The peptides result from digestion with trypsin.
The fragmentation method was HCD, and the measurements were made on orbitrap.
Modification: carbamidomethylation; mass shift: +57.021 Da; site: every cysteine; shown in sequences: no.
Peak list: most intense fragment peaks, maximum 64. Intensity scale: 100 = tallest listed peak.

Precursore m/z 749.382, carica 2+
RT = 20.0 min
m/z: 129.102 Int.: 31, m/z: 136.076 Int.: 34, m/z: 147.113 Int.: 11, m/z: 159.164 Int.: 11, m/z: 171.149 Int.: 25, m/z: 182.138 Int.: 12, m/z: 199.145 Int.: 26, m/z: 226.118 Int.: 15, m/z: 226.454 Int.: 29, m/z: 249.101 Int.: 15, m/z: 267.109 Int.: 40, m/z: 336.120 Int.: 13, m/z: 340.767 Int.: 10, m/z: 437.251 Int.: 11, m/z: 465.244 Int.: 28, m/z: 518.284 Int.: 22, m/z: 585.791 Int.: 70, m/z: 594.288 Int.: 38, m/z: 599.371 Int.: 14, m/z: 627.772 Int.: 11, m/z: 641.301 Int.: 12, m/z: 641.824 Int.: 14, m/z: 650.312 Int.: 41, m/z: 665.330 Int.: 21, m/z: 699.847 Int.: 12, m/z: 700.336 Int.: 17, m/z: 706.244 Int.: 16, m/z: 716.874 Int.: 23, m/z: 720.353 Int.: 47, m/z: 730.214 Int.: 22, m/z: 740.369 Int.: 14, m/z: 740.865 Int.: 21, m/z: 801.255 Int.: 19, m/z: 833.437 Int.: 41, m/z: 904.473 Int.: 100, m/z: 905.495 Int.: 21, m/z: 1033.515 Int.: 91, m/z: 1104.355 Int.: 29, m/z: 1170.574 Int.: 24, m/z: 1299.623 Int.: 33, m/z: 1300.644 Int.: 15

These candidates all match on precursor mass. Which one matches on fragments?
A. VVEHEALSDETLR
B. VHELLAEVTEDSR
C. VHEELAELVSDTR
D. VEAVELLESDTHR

VVEHEALSDETLR, candidate A.

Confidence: almost certain, 99%
What each peak is:
904.47 y(8)
1033.52 y(9)
585.79 y(10)²⁺
720.35 y(6)
650.31 y(11)²⁺
833.44 y(7)
267.11 int. EH
594.29 b(5)
1299.62 y(11)
465.24 b(4)
199.15 b(2)
171.15 a(2)
1170.57 y(10)
740.87 p-NH3²⁺
665.33 b(6)
740.37 p-H2O²⁺
641.30 y(11)-H2O²⁺
699.85 y(12)²⁺
437.25 a(4)